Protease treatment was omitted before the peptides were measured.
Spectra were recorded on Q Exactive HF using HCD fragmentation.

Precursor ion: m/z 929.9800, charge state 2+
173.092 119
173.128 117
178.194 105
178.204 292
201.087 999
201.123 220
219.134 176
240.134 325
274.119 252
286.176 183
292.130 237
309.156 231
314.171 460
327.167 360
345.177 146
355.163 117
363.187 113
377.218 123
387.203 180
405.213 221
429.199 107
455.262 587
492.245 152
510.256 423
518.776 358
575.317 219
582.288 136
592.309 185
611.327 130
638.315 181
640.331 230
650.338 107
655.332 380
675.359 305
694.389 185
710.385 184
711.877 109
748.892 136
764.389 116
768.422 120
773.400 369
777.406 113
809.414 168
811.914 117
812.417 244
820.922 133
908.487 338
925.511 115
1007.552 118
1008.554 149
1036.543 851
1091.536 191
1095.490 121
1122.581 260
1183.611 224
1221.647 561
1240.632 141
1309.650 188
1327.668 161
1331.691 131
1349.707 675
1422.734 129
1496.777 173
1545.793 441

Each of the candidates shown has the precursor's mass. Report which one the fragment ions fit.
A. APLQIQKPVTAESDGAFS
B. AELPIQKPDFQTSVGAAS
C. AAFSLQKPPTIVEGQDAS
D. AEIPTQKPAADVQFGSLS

Answer: D
Tally of matched b and y ions: 1 for A, 4 for B, 0 for C and 21 for D.

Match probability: 99%
Ions assigned:
219.134,y_2 +LS
363.187,y_4 +GS
510.256,y_5 +F
638.315,y_6 +Q
1091.536,y_11
1545.793,y_15
773.400,y_15(2+)
201.087,b_2 +AE
314.171,b_3 +I
640.331,b_6 +PTQ
768.422,b_7 +K
1007.552,b_10 +PAA
1122.581,b_11 +D
1221.647,b_12 +V
611.327,b_12(2+)
1349.707,b_13 +Q
675.359,b_13(2+)
1496.777,b_14 +F
748.892,b_14(2+)
777.406,b_15(2+) +G
820.922,b_16(2+) +S
201.123,y_2-H2O
345.177,y_4-H2O
492.245,y_5-H2O
764.389,y_15-H2O(2+)
1331.691,b_13-H2O
811.914,b_16-H2O(2+)
173.092,a_2
286.176,a_3
240.134,PAA internal
274.119,FGS-H2O internal
292.130,FGS internal
309.156,PTQ-H2O internal
327.167,PTQ internal
355.163,PAAD internal
405.213,FGSL internal
455.262,PTQK internal
582.288,PAADVQ internal
1008.554,b_10 M+1